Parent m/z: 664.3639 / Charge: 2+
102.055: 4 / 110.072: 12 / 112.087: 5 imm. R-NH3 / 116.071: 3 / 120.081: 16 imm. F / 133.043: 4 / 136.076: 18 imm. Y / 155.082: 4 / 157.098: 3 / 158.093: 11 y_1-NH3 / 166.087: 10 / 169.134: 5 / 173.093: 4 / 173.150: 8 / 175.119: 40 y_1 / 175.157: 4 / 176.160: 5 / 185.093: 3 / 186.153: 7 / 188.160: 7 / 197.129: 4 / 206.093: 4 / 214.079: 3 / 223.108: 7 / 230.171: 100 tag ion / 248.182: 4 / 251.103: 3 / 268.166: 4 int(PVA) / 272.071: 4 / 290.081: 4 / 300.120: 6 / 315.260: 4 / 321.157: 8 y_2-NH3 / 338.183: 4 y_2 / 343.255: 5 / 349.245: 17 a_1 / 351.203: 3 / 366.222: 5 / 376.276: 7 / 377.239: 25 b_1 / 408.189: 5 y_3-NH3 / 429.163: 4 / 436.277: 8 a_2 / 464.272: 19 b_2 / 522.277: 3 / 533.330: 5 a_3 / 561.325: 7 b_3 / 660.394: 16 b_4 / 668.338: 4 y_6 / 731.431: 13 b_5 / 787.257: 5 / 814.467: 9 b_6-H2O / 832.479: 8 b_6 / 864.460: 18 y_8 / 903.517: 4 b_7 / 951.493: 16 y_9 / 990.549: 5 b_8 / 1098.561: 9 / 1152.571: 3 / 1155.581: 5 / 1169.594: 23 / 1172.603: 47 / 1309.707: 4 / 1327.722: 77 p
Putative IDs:
1. [TMT6plex]-FSPVATASYR [99%]
PTMs: a TMT 6/10/11-plex tag on the N-terminus
Elemental formula: C58[13C]4H95N14[15N]O17
Bond coverage: 9 of 9
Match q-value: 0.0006
From protein: DNA-directed RNA polymerases I and III subunit RPAC1 (POLR1C, O15160)
Protein's organism: Homo sapiens
Neutral mass: 1326.713 Da
Order not fixed by the main ion series: none

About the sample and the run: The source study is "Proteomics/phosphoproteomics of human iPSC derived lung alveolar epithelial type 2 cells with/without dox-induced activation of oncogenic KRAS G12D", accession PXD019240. The biological source of the sample is Homo sapiens. Experimental condition: strain: iPSC line with NKX2-1 GFP and SFTPC tdTomato reporters; material: iPSC-derived alveolar epithelial type 2 cells; genotype: doxycycline-inducible KRAS G12D in AAVS1; extract: whole proteome; tmt mix: doxycycline vs vehicle. Proteins were proteolysed with trypsin. Spectrometer: Q Exactive HF-X. Where isotope peaks gave a fragment's charge, it was converted to its singly charged m/z.